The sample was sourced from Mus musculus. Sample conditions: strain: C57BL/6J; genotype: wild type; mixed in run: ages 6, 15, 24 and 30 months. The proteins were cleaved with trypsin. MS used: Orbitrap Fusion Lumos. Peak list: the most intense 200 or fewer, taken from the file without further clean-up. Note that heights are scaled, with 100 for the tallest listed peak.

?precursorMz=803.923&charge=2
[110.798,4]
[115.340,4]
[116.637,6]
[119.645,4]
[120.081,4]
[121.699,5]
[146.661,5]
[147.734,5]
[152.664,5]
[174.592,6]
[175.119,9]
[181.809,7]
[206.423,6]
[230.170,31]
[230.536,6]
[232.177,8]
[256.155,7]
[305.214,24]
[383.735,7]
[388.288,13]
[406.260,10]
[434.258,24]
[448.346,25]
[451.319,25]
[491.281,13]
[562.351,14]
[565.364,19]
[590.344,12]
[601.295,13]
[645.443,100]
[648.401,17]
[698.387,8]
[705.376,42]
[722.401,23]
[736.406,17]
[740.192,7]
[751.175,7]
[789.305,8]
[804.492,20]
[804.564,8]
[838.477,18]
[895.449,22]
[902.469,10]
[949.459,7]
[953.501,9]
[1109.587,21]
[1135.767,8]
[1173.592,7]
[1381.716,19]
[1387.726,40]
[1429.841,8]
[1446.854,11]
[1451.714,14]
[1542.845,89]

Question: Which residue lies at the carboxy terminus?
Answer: It is lysine (K).

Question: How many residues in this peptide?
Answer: Peptide length = 8 residues.

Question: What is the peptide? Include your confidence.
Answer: (+304.21)-EGVDW(+3.99)M(+15.99)NK(+304.21)
Est. probability: 90%

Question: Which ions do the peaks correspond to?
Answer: 451.319 (y1) | 565.364 (y2) | 902.469 (y4) | 1173.592 (y7) | 434.258 (b1) | 491.281 (b2) | 590.344 (b3) | 705.376 (b4) | 895.449 (b5) | 648.401 (y3-64) | 838.477 (y4-64) | 953.501 (y5-64) | 1109.587 (y7-64) | 406.260 (a1) | 562.351 (a3) | 305.214 (intact tag)